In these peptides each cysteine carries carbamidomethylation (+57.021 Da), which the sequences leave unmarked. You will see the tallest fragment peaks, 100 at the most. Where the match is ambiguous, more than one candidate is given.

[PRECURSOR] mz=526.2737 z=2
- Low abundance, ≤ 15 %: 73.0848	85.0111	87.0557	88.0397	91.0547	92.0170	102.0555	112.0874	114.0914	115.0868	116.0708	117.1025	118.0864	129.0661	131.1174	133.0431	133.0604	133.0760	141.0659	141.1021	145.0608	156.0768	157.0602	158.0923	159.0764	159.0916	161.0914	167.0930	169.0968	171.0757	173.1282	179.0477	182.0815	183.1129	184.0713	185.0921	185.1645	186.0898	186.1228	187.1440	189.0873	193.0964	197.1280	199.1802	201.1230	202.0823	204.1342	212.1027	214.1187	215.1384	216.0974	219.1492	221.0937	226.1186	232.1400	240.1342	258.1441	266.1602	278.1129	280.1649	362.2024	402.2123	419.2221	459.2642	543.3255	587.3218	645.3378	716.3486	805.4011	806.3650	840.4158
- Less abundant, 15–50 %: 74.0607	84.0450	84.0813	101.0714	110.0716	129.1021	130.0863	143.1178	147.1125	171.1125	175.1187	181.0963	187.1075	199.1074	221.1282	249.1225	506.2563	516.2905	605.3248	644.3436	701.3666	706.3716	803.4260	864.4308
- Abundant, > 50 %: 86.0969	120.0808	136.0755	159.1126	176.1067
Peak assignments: y1+ = 147.1125, y3+ = 362.2024, y4+ = 419.2221, y5+ = 506.2563, y6+ = 605.3248, y7+ = 706.3716, y8+ = 803.4260, y8++ = 402.2123, b2+ = 249.1225, y1-H2O+ = 129.1021, y1-NH3+ = 130.0863, y2-NH3+ = 258.1441, a2+ = 221.1282, Imm-T = 74.0607, Imm-Q-NH3 = 84.0450, Imm-K-NH3 = 84.0813, Imm-Q = 101.0714, Imm-F = 120.0808
Top candidate: FTPTVSGSQK
Estimated confidence: very strong, 99%
Precursor mass error: -1.6 ppm; Matched intensity: 33%; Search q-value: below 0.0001; From protein: Protein-glutamine gamma-glutamyltransferase K (tgm1l4, Q4V9H9); Protein's organism: Danio rerio; Measured neutral mass: 1050.533 Da

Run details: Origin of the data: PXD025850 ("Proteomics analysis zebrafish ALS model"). The sample was sourced from Danio rerio. Experimental condition: material: whole larvae; time: 6 days post fertilization. The peptides come from proteins digested with trypsin. MS instrument: Q Exactive.